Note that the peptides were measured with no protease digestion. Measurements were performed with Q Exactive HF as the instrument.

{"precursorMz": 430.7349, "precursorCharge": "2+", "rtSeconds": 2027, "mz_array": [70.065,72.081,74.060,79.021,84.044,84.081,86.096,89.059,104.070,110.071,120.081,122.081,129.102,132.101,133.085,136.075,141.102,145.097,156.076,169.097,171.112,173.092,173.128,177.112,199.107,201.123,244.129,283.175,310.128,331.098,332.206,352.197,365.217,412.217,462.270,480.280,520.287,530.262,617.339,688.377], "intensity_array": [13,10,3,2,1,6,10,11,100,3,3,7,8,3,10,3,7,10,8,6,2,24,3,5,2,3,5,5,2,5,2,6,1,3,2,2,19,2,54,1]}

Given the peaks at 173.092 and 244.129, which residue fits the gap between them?
The peaks are 71.037 apart, matching alanine (A) with residue mass 71.037.

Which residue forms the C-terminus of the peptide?
Histidine [H].

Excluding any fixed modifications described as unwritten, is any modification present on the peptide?
Nope.

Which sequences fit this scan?
TAAPPAPVH
ID confidence: almost certain, 99%

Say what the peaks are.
[(70.065, "immonium P"), (72.081, "immonium V"), (74.060, "a1"), (110.071, "immonium H"), (141.102, "int. AP-CO"), (145.097, "a2"), (156.076, "y1"), (169.097, "int. AP"), (173.092, "b2"), (244.129, "b3"), (352.197, "y3"), (365.217, "int. PAPV"), (462.270, "int. PPAPV"), (520.287, "y5"), (617.339, "y6"), (688.377, "y7")]